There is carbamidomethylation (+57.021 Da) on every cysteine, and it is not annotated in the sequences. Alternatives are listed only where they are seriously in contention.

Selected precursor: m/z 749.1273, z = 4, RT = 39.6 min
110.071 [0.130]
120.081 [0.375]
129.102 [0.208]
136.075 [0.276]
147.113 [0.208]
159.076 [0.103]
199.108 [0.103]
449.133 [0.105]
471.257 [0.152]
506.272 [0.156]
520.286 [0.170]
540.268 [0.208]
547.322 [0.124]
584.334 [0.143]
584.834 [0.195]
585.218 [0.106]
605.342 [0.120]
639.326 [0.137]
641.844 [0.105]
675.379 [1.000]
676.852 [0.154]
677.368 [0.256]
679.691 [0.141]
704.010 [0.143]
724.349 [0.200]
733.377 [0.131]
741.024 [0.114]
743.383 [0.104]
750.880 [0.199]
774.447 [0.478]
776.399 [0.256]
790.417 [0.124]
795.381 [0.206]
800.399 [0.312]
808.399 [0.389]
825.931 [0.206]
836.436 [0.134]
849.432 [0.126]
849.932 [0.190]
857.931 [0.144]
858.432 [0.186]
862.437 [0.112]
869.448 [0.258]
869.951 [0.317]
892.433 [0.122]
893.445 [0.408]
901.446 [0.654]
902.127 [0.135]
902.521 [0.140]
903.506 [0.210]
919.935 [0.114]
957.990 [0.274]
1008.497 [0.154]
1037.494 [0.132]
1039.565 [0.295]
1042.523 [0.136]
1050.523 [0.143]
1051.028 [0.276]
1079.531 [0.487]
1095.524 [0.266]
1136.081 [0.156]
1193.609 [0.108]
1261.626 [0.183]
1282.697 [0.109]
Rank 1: ASMPTHVAVGGALSVDM(ox)ADKHQVGAALSTR
P(correct): 0.99
Mods: oxidation on M17; Precursor error: -1.9 ppm; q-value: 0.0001; Precursor neutral mass: 2992.480 Da
Peak identities:
110.071 [0.130] (imm H)
120.081 [0.375] (n/a)
129.102 [0.208] (n/a)
136.075 [0.276] (n/a)
147.113 [0.208] (n/a)
159.076 [0.103] (b_2)
199.108 [0.103] (PT internal)
449.133 [0.105] (DM(ox)AD internal)
471.257 [0.152] (n/a)
506.272 [0.156] (PTHVA internal)
520.286 [0.170] (y_10^2)
540.268 [0.208] (b_12^2)
547.322 [0.124] (y_5)
584.334 [0.143] (y_11^2)
584.834 [0.195] (y_11^2 M+1)
585.218 [0.106] (n/a)
605.342 [0.120] (PTHVAV internal)
639.326 [0.137] (n/a)
641.844 [0.105] (y_12^2)
675.379 [1.000] (y_7)
676.852 [0.154] (y_27^4)
677.368 [0.256] (y_13^2)
679.691 [0.141] (n/a)
704.010 [0.143] (n/a)
724.349 [0.200] (b_7)
733.377 [0.131] (n/a)
741.024 [0.114] (n/a)
743.383 [0.104] (n/a)
750.880 [0.199] (y_14^2)
774.447 [0.478] (y_8)
776.399 [0.256] (y_15-64^2)
790.417 [0.124] (y_24^3)
795.381 [0.206] (b_8)
800.399 [0.312] (n/a)
808.399 [0.389] (y_15^2)
825.931 [0.206] (y_16-64^2)
836.436 [0.134] (n/a)
849.432 [0.126] (n/a)
849.932 [0.190] (n/a)
857.931 [0.144] (y_16^2)
858.432 [0.186] (y_16^2 M+1)
862.437 [0.112] (n/a)
869.448 [0.258] (y_17-64^2)
869.951 [0.317] (y_17-64^2 M+1)
892.433 [0.122] (y_17-18^2)
893.445 [0.408] (n/a)
901.446 [0.654] (y_17^2)
902.127 [0.135] (y_27^3)
902.521 [0.140] (n/a)
903.506 [0.210] (n/a)
919.935 [0.114] (n/a)
957.990 [0.274] (y_18^2)
1008.497 [0.154] (b_11)
1037.494 [0.132] (b_21-18^2)
1039.565 [0.295] (y_10)
1042.523 [0.136] (n/a)
1050.523 [0.143] (y_21^2)
1051.028 [0.276] (y_21^2 M+1)
1079.531 [0.487] (b_12)
1095.524 [0.266] (n/a)
1136.081 [0.156] (n/a)
1193.609 [0.108] (n/a)
1261.626 [0.183] (b_14-18)
1282.697 [0.109] (y_12)

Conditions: The sample was prepared from Prevotella intermedia ATCC 25611 = DSM 20706. The sample: strain: ATCC 25611. Proteins were cut into peptides with trypsin. Acquisition instrument: Orbitrap Fusion Lumos.